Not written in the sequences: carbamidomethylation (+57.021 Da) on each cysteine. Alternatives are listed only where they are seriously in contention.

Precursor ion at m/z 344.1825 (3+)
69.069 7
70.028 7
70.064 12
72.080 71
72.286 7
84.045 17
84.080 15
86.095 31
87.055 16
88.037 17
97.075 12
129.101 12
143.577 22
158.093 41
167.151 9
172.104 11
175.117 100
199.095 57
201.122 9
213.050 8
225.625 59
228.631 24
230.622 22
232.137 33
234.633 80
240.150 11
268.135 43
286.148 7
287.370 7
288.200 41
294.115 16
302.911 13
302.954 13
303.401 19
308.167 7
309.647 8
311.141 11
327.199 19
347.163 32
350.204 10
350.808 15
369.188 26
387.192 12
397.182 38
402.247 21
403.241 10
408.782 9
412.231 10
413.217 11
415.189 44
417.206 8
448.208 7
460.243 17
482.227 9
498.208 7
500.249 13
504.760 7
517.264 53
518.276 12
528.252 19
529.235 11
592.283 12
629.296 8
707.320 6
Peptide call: EREVDNIR, 99%
Theoretical neutral mass: 1029.5203 Da
Precursor mass error: +5.2 ppm
Intensity explained: 46%
Source protein: A-type ATP synthase subunit C (atpC, I3R1C9)
Taxon: Haloferax mediterranei
Precursor neutral mass: 1029.526 Da
Residues whose order the peaks leave open: E1-R2
Explained peaks:
ion	m/z
y1	175.117
y2	288.200
y3	402.247
y4	517.264
b2	286.148
b2^2+	143.577
b3	415.189
b5	629.296
y1-17	158.093
y4-17	500.249
b2-18	268.135
b3-18	397.182
b3-18^2+	199.095
a3	387.192
imm V	72.080
imm L/I	86.095
imm N	87.055

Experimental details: The sample derives from Haloferax mediterranei ATCC 33500. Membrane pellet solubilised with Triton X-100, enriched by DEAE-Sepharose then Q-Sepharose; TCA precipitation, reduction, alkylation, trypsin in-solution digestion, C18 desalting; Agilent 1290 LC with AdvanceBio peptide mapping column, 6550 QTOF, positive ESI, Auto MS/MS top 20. The sample: strain: R-4 (ATCC 33500); material: membrane fraction (detergent micelles); genotype: wild type; treatment: anaerobic with 50 mM nitrate (denitrifying); time: 6 days anaerobic incubation; medium: 20% salt water with 0.5% yeast extract; extract: Triton X-100 solubilised membrane proteins; method: reversed-phase peptide LC, positive ESI QTOF, Auto MS/MS. Proteins were subjected to digestion with trypsin. Fragmentation used: CID.